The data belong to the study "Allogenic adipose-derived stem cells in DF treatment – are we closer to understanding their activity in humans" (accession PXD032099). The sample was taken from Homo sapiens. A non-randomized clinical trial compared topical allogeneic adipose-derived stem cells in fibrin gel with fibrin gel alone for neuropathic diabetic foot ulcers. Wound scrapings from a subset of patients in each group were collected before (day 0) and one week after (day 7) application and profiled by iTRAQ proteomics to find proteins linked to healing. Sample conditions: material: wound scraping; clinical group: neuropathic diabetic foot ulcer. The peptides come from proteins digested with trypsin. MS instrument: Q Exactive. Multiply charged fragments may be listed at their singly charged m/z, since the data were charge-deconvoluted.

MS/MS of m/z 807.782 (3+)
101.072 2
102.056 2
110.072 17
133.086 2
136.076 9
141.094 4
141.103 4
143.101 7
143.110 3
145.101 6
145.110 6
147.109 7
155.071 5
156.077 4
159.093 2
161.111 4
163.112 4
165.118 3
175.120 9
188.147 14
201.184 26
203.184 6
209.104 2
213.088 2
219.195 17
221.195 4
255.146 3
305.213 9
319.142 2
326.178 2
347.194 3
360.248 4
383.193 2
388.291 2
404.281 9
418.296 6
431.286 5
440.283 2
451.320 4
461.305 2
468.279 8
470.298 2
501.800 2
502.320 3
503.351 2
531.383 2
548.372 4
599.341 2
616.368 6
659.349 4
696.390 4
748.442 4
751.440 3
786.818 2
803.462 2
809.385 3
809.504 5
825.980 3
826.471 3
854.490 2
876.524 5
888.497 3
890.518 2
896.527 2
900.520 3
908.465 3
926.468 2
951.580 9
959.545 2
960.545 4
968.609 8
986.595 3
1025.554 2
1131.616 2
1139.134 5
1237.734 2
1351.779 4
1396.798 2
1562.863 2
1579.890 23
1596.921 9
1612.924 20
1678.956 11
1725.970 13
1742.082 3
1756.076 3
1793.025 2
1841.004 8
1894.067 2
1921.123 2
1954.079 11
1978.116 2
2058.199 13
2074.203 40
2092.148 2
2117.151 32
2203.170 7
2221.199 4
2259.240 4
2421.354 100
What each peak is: precursor (2421.354) | b16-17 (2117.151) | y14-17 (1579.890) | y15 (1725.970) | y17 (1954.079) | y8-17 (951.580) | tag ion (305.213) | y14 (1596.921) | y1 (175.120) | immonium Y (136.076) | y8 (968.609) | y16 (1841.004) | b1 (468.279) | b3 (696.390) | y13(2+) (748.442) | b5-18 (908.465) | a1 (440.283) | y15-18(2+) (854.490) | y12 (1396.798) | immonium E (102.056) | b6 (1025.554)
Best candidate: [+304.2054]-YIDETVNSNIPTNLRVLR, 90%
Mods: an iTRAQ 8-plex tag on the N-terminus | Chemical formula: C99[13C]7H177N30[15N]O33 | Calculated mass: 2420.3330 Da | Cleavages seen: 8 of 17 | From protein: Fibrinogen beta chain (FGB, P02675) | Position in protein: 182-199 | Taxon: Homo sapiens | Peptide ends: one end was not made by the enzyme